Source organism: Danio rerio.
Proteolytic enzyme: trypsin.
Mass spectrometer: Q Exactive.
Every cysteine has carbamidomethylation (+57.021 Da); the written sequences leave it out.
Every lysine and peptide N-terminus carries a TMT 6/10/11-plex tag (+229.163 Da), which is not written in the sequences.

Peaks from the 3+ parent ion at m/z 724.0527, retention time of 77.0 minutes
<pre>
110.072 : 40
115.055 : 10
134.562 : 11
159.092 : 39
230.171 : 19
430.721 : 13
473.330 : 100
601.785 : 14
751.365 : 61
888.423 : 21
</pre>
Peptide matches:
1. CVFDHWQILPGDPK 90%
Modified residues: only the fixed ones | Formula: C95[13C]8H154N22[15N]2O25S | Calculated mass: 2169.1447 Da | Intensity explained: 90% | Backbone bonds with an ion: 4 of 13 | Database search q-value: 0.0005 | Protein match: Elongation factor 2b (eef2b, Q6P3J5) | Protein positions: 812-825 | Species: Danio rerio | Cleavage: one end was not made by the enzyme | Residues the ladder does not order: C1-D4, W6-Q7, I8-D12, P13-K14
Labelled peaks: 110.07 -> imm H | 159.09 -> imm W | 230.17 -> whole tag | 473.33 -> y2 | 601.79 -> b7^2 | 751.37 -> b4 | 888.42 -> b5